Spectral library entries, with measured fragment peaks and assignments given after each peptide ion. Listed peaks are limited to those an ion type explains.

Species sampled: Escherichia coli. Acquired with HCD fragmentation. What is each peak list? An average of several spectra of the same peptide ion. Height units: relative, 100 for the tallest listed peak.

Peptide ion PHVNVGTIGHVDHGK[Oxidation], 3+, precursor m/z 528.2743
- 110.07/100.0 <imm(H)>
- 207.12/10.3 <a2>
- 235.12/58.3 <b2>
- 334.19/4.4 <b3>
- 340.16/3.1 <y3-NH3>
- 357.19/3.3 <y3>
- 472.21/18.0 <y4>
- 571.28/17.5 <y5>
- 705.37/3.7 <b7>
- 708.34/4.8 <y6>
- 765.36/19.6 <y7>
- 875.48/3.1 <b9>
- 1036.52/11.4 <y10>
P(correct): 0.99